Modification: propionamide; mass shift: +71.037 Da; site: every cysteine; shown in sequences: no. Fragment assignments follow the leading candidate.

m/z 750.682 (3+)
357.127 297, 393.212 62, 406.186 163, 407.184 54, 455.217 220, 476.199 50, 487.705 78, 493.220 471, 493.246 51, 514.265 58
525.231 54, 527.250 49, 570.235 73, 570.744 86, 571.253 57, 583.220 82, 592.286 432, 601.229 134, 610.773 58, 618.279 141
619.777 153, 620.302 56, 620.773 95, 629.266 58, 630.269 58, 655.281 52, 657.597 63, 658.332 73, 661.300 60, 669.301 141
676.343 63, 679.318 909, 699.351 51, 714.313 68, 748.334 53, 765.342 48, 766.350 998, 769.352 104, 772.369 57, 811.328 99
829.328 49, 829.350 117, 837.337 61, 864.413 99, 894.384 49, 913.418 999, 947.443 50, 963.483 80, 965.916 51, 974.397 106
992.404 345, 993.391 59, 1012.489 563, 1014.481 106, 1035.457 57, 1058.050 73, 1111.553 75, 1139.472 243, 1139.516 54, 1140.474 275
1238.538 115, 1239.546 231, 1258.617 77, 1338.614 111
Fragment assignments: b3-H2O+ at 357.127 | y3+ at 406.186 | int(PELD) at 455.217 | y4+ at 493.220 | int(DYFV) at 525.231 | b5-H2O+ at 583.220 | y5+ at 592.286 | b5+ at 601.229 | int(PELDY) at 618.279 | y6-H2O+ at 661.300 | y6+ at 679.318 | b6+ at 714.313 | y7-H2O+ at 748.334 | int(PELDYF) at 765.342 | y7+ at 766.350 | b7-H2O+ at 811.328 | y8+ at 913.418 | b8-H2O+ at 974.397 | b8+ at 992.404 | y9+ at 1012.489 | y10+ at 1111.553 | b9+ at 1139.472 | b9+ isotope at 1140.474 | b10+ at 1238.538 | y11+ at 1258.617
Match: EACPELDYFVVFSSVSCGR, 99%
Elemental formula: C99H148N24O32S2
Calculated mass: 2249.0133 Da
Explained intensity: 70%
Backbone bonds with an ion: 11 of 18
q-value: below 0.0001
Source protein: Fatty acid synthase (FASN, P49327)
Taxon: Homo sapiens
Neutral mass: 2249.024 Da
Residues the ladder does not order: E1-E5, D7-Y8, C17-R19

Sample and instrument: The origin of the sample is Homo sapiens. Experimental condition: material: cerebral cortex; clinical group: chronic traumatic encephalopathy; extract: sarkosyl-insoluble fraction. Digestion of the proteins employed trypsin. Instrument for these spectra: timsTOF Pro.